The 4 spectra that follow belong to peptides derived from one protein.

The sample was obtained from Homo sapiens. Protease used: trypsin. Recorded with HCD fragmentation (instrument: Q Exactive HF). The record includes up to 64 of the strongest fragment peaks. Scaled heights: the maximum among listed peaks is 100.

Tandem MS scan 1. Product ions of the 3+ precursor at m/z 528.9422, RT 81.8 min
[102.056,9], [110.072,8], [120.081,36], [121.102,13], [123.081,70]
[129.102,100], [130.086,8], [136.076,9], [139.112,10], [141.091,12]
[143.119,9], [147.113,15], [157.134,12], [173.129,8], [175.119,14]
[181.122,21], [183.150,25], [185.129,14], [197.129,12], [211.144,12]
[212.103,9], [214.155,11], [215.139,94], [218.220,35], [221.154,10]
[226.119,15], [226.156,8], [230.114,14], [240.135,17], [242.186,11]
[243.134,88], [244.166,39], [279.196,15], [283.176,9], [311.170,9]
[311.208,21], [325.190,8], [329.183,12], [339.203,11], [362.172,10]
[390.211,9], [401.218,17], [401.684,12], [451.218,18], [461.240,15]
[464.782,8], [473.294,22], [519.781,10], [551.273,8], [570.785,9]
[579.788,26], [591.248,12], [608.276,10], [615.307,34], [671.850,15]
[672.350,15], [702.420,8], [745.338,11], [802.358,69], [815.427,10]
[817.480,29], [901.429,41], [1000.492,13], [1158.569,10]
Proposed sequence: LEIAGTVVGHW[Dioxidation]AGSR [90%]
Assignments: y1+ = 175.12, y4+ = 390.21, y5+ = 608.28, y6+ = 745.34, y7+ = 802.36, y7++ = 401.68, y8+ = 901.43, y8++ = 451.22, y9+ = 1000.49, y10++ = 551.27, y11+ = 1158.57, y11++ = 579.79, y12++ = 615.31, y13++ = 671.85, b2+ = 243.13, y5-NH3+ = 591.25, y11-H2O++ = 570.79, a2+ = 215.14, int(AGT-H2O) = 212.10, int(AGT) = 230.11, int(AGTV) = 329.18, Imm-E = 102.06, Imm-H = 110.07, y13++ isotope = 672.35

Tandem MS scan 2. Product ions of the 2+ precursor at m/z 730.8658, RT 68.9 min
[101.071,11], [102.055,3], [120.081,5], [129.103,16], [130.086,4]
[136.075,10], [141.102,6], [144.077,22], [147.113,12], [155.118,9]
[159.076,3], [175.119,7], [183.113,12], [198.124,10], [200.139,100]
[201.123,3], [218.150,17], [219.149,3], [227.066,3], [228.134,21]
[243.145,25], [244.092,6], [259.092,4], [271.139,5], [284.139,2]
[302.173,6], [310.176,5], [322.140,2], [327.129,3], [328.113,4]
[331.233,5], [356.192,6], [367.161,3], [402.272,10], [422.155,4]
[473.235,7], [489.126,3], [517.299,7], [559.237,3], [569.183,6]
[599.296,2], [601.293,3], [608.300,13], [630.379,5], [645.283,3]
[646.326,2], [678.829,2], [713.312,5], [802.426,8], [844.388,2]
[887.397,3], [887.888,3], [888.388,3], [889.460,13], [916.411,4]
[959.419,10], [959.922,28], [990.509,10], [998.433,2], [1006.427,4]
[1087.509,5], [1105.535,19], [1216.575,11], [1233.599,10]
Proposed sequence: NIQDTSD[Carbamidomethyl]LDAIAK [90%]
Assignments: y1+ = 147.11, y2+ = 218.15, y3+ = 331.23, y4+ = 402.27, y5+ = 517.30, y6+ = 630.38, y7+ = 802.43, y8+ = 889.46, y9+ = 990.51, y10+ = 1105.54, y11+ = 1233.60, b2+ = 228.13, b3+ = 356.19, y1-H2O+ = 129.10, y1-NH3+ = 130.09, y2-NH3+ = 201.12, y11-NH3+ = 1216.58, y11-H2O++ = 608.30, a2+ = 200.14, int(QD) = 244.09, Imm-Q = 101.07

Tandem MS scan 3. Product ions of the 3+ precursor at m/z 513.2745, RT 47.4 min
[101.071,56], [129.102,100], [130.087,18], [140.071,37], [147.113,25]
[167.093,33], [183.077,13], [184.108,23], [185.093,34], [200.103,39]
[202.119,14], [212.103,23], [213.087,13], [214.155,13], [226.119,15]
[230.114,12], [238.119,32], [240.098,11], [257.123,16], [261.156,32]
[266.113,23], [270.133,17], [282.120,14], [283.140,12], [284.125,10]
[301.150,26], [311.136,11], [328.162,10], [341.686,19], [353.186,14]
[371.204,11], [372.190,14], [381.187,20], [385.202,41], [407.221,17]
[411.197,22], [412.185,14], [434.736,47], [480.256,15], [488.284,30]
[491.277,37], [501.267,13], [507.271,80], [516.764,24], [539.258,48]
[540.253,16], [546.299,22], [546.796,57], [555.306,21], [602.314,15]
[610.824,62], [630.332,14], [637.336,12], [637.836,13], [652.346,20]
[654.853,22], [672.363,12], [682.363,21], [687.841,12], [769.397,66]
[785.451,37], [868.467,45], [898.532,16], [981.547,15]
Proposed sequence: QTAQQIVSH[Carbamidomethyl]VQNK [90%]
Assignments: y1+ = 147.11, y2+ = 261.16, y4+ = 488.28, y5+ = 682.36, y5++ = 341.69, y6+ = 769.40, y6++ = 385.20, y7+ = 868.47, y7++ = 434.74, y8+ = 981.55, y8++ = 491.28, y9++ = 555.31, y11++ = 654.85, b2+ = 230.11, b3+ = 301.15, y1-H2O+ = 129.10, y1-NH3+ = 130.09, y3-H2O+ = 371.20, y3-NH3+ = 372.19, y9-H2O++ = 546.30, y9-NH3++ = 546.80, y10-NH3++ = 610.82, b2-H2O+ = 212.10, b2-NH3+ = 213.09, b3-H2O+ = 283.14, b3-NH3+ = 284.13, b4-H2O+ = 411.20, b4-NH3+ = 412.19, b5-H2O+ = 539.26, b6-H2O+ = 652.35, b9-H2O++ = 516.76, b11-H2O++ = 630.33, b12-NH3++ = 687.84, a1+ = 101.07, a2+ = 202.12, precursor-H2O+++ = 507.27, int(AQ) = 200.10, int(QQ) = 257.12, int(SH[Carbamidomethyl]) = 282.12, int(AQQ) = 328.16, int(VSH[Carbamidomethyl]) = 381.19, int(VSH[Carbamidomethyl]V) = 480.26

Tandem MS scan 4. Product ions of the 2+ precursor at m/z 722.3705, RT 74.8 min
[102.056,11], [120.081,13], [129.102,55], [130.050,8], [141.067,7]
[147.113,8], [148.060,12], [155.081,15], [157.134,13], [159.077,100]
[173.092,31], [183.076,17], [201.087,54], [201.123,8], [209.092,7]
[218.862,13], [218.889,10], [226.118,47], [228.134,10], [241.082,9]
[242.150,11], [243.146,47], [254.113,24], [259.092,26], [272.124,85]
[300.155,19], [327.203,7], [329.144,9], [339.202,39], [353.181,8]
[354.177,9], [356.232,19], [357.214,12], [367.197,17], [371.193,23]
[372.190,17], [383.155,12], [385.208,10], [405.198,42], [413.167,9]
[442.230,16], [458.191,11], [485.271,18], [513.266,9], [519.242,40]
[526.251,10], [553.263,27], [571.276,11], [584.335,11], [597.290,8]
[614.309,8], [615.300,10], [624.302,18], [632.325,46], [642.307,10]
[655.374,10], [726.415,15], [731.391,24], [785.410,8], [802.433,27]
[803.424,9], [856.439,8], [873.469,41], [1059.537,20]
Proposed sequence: EAALE[Carbamidomethyl]AAVLNKEE [90%]
Assignments: y1+ = 148.06, y3+ = 405.20, y4+ = 519.24, y5+ = 632.33, y6+ = 731.39, y7+ = 802.43, y8+ = 873.47, y9+ = 1059.54, b2+ = 201.09, b3+ = 272.12, b4+ = 385.21, b5+ = 571.28, b6+ = 642.31, y1-H2O+ = 130.05, y2-H2O+ = 259.09, y5-H2O+ = 614.31, y5-NH3+ = 615.30, y7-NH3+ = 785.41, y8-NH3+ = 856.44, b2-H2O+ = 183.08, b3-H2O+ = 254.11, b4-H2O+ = 367.20, b5-H2O+ = 553.26, b6-H2O+ = 624.30, a1+ = 102.06, a2+ = 173.09, a4+ = 357.21, int(LN) = 228.13, int(AAV) = 242.15, int(NK) = 243.15, int(LE[Carbamidomethyl]) = 300.16, int(VLN) = 327.20, int(E[Carbamidomethyl]AA) = 329.14, int(ALE[Carbamidomethyl]-H2O) = 353.18, int(NKE-H2O) = 354.18, int(LNK) = 356.23, int(ALE[Carbamidomethyl]) = 371.19, int(NKE) = 372.19, int(AALE[Carbamidomethyl]) = 442.23, int(LNKE) = 485.27

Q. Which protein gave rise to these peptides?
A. Constitutive coactivator of PPAR-gamma-like protein 1 (FAM120A, Q9NZB2).

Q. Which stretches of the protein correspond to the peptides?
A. QTAQQIVSHVQNK (117-129), NIQDTSDLDAIAK (292-304), LEIAGTVVGHWAGSR (947-961), EAALEAAVLNKEE (1106-1118).

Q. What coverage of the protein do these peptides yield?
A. Coverage by residue: 54 of 1118 (5%).